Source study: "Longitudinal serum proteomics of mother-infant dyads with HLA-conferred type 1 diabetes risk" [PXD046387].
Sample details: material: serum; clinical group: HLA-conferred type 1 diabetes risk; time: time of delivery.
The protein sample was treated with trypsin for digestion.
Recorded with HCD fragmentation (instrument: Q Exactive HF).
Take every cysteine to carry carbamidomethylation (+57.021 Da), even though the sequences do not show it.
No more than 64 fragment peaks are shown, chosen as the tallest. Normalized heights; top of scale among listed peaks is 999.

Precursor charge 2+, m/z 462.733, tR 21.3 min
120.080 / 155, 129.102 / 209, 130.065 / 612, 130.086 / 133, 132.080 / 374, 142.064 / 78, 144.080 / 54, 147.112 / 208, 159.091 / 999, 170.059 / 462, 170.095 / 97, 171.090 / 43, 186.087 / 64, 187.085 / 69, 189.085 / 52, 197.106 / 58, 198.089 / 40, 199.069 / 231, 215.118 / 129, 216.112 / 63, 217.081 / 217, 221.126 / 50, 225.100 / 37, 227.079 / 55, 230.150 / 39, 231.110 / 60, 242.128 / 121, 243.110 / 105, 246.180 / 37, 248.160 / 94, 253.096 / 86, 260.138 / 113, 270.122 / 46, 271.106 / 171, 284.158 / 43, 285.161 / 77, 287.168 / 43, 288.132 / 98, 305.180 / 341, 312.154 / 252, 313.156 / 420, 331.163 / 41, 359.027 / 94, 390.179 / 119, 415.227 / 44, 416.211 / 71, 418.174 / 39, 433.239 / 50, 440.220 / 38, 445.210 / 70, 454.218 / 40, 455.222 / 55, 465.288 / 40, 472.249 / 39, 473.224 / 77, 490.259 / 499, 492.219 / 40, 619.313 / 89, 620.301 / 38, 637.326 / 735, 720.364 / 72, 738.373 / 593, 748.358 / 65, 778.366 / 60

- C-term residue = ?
  Lysine (K)

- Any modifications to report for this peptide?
  No, none to report.

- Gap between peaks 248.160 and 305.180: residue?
  The separation is 57.020, consistent with glycine (G) at residue mass 57.021.

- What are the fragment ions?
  {"147.112": "y1 +K", "248.160": "y2 +T", "305.180": "y3 +G", "433.239": "y4 +Q", "490.259": "y5 +G", "637.326": "y6 +F", "738.373": "y7 +T", "288.132": "b2 +WT", "492.219": "b4 +FG", "129.102": "y1-H2O", "130.086": "y1-NH3", "230.150": "y2-H2O", "287.168": "y3-H2O", "415.227": "y4-H2O", "416.211": "y4-NH3", "472.249": "y5-H2O", "619.313": "y6-H2O", "620.301": "y6-NH3", "720.364": "y7-H2O", "270.122": "b2-H2O", "260.138": "a2", "454.218": "precursor-NH3^2", "186.087": "internal GQ", "120.080": "imm(F)", "159.091": "imm(W)"}

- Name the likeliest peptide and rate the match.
  WTFGQGTK (very high, 99%)

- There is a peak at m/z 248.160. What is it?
  The annotation at m/z 248.160 is y2, which stands for the last 2 residues (TK), charge 1+.

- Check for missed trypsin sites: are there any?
  No missed cleavages.